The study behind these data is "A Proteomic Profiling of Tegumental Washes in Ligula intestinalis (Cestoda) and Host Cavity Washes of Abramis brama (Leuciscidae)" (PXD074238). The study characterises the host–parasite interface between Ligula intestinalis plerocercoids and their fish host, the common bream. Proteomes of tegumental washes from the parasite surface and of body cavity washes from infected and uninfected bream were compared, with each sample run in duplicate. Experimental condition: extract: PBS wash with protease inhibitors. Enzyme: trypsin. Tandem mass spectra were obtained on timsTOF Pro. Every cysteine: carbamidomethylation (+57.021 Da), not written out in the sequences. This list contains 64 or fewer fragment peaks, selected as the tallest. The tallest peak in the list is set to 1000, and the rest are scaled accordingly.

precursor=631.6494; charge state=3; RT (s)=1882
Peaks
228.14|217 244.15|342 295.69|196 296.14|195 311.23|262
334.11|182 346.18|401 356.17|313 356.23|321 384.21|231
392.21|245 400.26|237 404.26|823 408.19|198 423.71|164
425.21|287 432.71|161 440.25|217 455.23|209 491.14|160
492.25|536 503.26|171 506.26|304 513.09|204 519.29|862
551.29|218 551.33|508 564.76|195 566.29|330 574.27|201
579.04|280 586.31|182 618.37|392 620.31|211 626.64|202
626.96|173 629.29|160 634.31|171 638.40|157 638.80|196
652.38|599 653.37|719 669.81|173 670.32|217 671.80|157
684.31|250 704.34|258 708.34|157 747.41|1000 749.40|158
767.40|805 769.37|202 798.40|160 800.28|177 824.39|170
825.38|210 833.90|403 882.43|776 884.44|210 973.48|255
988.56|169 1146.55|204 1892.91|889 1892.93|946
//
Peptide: KVQYVEYTDDTFTKR
Match confidence: very strong
Formula: C85H129N21O28
Precursor mass error: -2.8 ppm
Share of listed intensity explained: 43%
Backbone bonds with an ion: 10 of 14
Observed mass: 1891.926 Da
Matched peaks:
747.41 → b6
519.29 → b4
404.26 → y3
767.40 → y6
882.43 → y7
652.38 → y5
492.25 → y8^2
551.33 → y4
618.37 → b5
356.23 → b3
506.26 → b8^2
384.21 → y6^2
228.14 → VQ internal
1146.55 → y9
769.37 → y12^2
564.76 → y9-H2O^2
824.39 → y13-H2O^2
432.71 → y7-H2O^2
629.29 → y10-H2O^2
749.40 → y6-H2O
671.80 → b11^2